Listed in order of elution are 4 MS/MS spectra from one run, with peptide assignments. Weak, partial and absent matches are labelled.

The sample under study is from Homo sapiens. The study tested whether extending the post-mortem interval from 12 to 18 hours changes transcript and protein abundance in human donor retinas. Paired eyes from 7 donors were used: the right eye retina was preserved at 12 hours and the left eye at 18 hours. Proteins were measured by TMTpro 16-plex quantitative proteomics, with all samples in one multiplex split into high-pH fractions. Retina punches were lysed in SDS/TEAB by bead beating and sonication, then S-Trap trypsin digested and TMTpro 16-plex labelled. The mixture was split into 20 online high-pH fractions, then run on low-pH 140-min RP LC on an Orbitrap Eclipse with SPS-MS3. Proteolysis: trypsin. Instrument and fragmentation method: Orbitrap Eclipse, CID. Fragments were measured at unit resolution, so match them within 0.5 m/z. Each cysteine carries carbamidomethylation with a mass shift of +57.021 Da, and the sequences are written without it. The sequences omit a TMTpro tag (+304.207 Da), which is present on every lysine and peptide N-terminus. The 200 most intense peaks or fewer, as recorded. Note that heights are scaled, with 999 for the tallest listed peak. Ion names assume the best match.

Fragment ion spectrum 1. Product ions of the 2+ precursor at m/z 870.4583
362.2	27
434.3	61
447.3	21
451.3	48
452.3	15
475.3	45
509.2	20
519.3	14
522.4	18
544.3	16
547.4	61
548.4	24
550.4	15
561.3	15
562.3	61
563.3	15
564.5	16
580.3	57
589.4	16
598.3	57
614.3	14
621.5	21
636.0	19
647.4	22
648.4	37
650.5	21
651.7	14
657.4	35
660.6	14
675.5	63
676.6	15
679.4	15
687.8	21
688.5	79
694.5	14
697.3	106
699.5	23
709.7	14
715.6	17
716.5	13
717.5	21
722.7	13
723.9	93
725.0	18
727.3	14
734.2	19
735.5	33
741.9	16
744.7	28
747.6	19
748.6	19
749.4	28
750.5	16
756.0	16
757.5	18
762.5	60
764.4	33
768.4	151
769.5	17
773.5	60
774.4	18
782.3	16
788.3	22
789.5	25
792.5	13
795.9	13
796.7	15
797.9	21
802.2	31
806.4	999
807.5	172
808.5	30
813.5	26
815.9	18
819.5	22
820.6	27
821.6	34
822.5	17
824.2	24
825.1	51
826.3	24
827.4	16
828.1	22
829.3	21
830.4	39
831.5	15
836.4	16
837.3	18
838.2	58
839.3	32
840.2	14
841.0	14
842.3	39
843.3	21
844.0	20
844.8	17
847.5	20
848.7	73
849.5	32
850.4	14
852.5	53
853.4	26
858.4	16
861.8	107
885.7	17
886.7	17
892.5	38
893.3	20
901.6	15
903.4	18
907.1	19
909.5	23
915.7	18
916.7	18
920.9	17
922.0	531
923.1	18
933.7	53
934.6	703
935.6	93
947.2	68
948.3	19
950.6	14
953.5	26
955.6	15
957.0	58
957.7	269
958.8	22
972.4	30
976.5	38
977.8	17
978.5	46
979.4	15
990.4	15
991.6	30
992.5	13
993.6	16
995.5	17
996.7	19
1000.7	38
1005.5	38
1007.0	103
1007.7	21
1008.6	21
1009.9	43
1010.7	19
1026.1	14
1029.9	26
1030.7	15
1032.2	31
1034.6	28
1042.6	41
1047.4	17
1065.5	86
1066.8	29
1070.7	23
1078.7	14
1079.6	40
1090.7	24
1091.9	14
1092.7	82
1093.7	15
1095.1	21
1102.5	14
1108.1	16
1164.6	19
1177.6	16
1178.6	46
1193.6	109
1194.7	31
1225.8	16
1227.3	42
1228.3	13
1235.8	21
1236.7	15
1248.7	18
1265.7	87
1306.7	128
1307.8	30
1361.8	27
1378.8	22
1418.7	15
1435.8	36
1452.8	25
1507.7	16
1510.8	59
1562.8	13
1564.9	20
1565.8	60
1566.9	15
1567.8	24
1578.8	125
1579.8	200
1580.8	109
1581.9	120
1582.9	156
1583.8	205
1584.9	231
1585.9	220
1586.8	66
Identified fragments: 749.4 y6, 806.4 y7, 978.5 y9, 1065.5 y10, 1178.6 y11, 1265.7 y12, 1378.8 y13, 562.3 b3, 675.5 b4, 762.5 b5, 819.5 b6, 934.6 b7, 991.6 b8, 1361.8 b11, 1565.8 b13, 657.4 b4-H2O, 447.3 a2, 647.4 a4, 861.8 parent-H2O^2+, 563.3 b3 isotope, 676.6 b4 isotope, 750.5 y6 isotope, 807.5 y7 isotope, 935.6 b7 isotope, 979.4 y9 isotope, 992.5 b8 isotope, 1566.9 b13 isotope
Candidates, best first:
1. GLSISGN(deam)GPCLGFR [99%]
Calculated mass: 1738.8997 Da
Share of listed intensity explained: 29%
Source protein: Long-chain-fatty-acid--CoA ligase 6 (ACSL6, Q9UKU0)
Residues: 99-112
Organism: Homo sapiens

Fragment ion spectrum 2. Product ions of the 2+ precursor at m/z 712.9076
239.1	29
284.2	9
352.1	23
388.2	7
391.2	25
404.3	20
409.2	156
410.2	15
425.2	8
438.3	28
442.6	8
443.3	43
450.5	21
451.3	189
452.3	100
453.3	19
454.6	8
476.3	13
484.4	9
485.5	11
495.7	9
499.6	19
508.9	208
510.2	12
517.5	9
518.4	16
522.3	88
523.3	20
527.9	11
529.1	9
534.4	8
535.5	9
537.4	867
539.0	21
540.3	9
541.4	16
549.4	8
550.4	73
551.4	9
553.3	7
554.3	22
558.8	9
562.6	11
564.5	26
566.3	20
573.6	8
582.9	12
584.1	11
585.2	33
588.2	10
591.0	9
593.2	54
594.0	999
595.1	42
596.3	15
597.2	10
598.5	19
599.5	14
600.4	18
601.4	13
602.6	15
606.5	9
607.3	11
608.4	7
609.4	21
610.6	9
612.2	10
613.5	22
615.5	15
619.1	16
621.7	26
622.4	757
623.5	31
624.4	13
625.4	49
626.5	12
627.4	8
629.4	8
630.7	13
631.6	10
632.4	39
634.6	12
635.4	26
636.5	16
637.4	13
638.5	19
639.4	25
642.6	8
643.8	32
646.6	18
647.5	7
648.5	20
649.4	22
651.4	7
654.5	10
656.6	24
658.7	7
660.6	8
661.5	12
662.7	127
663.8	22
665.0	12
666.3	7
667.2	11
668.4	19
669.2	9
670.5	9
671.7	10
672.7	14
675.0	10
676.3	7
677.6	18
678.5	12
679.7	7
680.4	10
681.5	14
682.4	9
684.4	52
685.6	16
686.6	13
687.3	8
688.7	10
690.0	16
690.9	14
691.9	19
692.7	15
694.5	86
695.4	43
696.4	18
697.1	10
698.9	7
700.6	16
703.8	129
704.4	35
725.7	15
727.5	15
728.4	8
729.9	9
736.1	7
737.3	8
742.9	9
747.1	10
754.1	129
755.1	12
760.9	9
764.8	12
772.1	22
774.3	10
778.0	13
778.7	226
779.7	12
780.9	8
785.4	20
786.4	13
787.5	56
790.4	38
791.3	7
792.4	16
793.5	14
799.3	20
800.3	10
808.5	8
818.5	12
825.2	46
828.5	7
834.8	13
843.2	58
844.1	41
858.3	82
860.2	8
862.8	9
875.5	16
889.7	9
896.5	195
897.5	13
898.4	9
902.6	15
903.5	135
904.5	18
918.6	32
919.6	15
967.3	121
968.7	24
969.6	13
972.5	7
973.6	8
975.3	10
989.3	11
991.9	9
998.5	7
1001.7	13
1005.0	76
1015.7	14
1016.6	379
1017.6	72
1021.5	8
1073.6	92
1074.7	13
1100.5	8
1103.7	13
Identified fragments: 239.1 y2, 352.1 y3, 409.2 y4, 522.3 y5, 635.4 y6, 404.3 b1, 632.4 b3, 790.4 b5, 903.5 b6, 1016.6 b7, 1073.6 b8, 391.2 y4-H2O, 703.8 parent-H2O^2+, 410.2 y4 isotope, 523.3 y5 isotope, 791.3 b5 isotope, 904.5 b6 isotope, 1017.6 b7 isotope, 1074.7 b8 isotope
Candidates, best first:
1. VNNASLIGLGY [90%]
Calculated mass: 1423.7996 Da
Share of listed intensity explained: 16%
Source protein: Non-selective voltage-gated ion channel VDAC3 (VDAC3, Q9Y277)
Residues: 237-247
Organism: Homo sapiens
Peptide ends: one end was not made by the enzyme

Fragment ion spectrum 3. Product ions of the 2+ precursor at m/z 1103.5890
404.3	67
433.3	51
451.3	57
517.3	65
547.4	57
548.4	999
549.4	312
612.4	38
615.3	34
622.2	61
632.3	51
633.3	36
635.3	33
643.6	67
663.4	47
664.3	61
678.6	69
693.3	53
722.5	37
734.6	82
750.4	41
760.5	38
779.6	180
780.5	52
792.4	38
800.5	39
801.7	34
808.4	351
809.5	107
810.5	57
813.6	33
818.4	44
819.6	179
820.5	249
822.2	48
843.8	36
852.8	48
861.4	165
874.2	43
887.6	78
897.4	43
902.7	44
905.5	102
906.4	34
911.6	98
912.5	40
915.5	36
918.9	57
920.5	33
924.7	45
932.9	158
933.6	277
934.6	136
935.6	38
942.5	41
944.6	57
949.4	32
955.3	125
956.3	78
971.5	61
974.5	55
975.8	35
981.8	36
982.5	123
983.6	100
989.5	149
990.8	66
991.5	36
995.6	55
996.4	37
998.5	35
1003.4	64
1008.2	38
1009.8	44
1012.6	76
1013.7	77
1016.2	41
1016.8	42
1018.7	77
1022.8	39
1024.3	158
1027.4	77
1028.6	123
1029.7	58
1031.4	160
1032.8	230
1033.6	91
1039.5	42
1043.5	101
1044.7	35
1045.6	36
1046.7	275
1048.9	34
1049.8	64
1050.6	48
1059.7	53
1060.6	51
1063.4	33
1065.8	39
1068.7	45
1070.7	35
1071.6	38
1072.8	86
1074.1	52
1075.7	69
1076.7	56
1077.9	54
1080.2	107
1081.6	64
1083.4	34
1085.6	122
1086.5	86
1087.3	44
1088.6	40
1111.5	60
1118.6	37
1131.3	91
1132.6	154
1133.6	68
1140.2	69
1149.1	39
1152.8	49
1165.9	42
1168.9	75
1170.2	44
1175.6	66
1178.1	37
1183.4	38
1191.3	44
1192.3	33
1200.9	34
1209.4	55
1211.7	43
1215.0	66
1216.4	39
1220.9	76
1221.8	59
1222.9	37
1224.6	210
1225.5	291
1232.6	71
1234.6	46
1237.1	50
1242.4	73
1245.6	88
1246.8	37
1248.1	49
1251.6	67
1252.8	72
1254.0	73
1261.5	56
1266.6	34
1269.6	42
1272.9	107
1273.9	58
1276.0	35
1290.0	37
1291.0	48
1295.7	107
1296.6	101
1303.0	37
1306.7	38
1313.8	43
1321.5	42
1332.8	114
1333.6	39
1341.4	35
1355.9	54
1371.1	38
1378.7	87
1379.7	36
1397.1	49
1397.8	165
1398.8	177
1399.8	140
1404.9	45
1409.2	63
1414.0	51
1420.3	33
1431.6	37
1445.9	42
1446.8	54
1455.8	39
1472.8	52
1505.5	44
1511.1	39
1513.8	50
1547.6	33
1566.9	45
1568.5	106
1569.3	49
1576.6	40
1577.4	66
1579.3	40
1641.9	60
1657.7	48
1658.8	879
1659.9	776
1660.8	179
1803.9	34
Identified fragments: 451.3 y1, 548.4 y2, 663.4 y3, 810.5 y4, 911.6 y5, 982.5 y6, 1398.8 y10, 1513.8 y11, 404.3 b1, 693.3 b3, 808.4 b4, 955.3 b5, 1111.5 b7, 1224.6 b8, 1295.7 b9, 1658.8 b12, 433.3 y1-H2O, 792.4 y4-H2O, 1378.7 b10-H2O, 549.4 y2 isotope, 809.5 b4 isotope, 912.5 y5 isotope, 956.3 b5 isotope, 1296.6 b9 isotope, 1379.7 b10-H2O isotope, 1399.8 y10 isotope, 1659.9 b12 isotope
Candidates, best first:
1. VCEDFGVIATFDPK [99%]
Calculated mass: 2205.1637 Da
Share of listed intensity explained: 31%
Source protein: Glutamine synthetase (GLUL, P15104)
Residues: 228-241
Organism: Homo sapiens

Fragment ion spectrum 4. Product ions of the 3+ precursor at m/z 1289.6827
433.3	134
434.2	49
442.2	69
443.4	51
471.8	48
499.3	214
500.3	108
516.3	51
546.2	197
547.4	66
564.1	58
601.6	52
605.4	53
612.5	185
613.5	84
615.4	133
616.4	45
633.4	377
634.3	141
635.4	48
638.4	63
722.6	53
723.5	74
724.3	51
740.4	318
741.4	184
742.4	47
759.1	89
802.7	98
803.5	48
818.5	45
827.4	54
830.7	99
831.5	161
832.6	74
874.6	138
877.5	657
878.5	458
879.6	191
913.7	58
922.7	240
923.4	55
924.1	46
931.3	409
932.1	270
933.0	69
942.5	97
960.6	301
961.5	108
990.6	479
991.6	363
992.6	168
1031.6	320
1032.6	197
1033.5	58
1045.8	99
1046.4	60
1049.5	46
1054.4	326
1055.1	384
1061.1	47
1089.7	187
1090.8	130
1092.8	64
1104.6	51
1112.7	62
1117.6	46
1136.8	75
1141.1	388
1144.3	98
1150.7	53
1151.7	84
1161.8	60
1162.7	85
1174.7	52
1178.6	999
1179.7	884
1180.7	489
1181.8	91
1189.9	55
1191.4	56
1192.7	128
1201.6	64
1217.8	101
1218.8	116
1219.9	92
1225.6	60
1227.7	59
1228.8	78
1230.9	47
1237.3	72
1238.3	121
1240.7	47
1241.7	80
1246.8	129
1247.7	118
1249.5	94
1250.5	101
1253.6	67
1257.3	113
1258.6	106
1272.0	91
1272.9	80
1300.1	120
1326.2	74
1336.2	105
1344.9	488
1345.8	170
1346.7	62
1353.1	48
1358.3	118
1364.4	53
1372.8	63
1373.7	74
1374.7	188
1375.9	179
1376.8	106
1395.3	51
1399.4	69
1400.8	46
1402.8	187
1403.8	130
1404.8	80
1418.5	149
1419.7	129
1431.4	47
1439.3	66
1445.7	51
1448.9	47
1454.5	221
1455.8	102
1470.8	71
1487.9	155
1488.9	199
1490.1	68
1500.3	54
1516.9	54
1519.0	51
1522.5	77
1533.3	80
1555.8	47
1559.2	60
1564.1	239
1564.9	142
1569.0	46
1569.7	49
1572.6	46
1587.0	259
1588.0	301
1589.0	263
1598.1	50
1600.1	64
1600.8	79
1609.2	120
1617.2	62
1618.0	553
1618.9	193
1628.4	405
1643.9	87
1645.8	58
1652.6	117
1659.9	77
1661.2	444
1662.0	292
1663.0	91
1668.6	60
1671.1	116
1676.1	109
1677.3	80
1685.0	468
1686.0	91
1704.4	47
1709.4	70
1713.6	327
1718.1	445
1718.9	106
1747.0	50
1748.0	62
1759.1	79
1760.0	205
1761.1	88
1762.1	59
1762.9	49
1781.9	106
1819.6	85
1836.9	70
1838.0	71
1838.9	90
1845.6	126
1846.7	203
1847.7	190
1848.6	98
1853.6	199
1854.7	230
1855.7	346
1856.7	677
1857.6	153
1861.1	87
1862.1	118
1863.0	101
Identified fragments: 442.2 y4, 499.3 y5, 612.5 y6, 740.4 y7, 877.5 y8, 990.6 y9, 1089.7 y10, 1217.8 y11, 1402.8 y13, 1659.9 y16, 830.7 y16^2+, 1747.0 y17, 1861.1 y18, 931.3 y18^2+, 1054.4 y20^2+, 433.3 b1, 633.4 b3, 831.5 b5, 960.6 b6, 1031.6 b7, 1178.6 b8, 1374.7 b10, 1487.9 b11, 1587.0 b12, 1643.9 b13, 1759.1 b14, 615.4 b3-H2O, 942.5 b6-H2O, 1862.1 a15, 434.2 b1 isotope, 613.5 y6 isotope, 634.3 b3 isotope, 741.4 y7 isotope, 832.6 b5 isotope, 878.5 y8 isotope, 961.5 b6 isotope, 991.6 y9 isotope, 1032.6 b7 isotope, 1090.8 y10 isotope, 1179.7 b8 isotope, 1375.9 b10 isotope, 1403.8 y13 isotope, 1588.0 b12 isotope, 1748.0 y17 isotope
Candidates, best first:
1. QLSPTEAFPVLVGDMDNSGSLNAQVIHQLGPGLR via the M+2 peak [65%]
2. QLSPTEAFPVLVGDMDNSGSLN(deam)AQVIHQLGPGLR via the M+1 peak [15%]
3. QLSPTEAFPVLVGDMDN(deam)SGSLNAQVIHQLGPGLR via the M+1 peak [5%]
4. QLSPTEAFPVLVGDMDNSGSLNAQ(deam)VIHQLGPGLR via the M+1 peak [5%]
Source protein: Mitochondrial import receptor subunit TOM40 homolog (TOMM40, O96008)
Residues: 140-173
Organism: Homo sapiens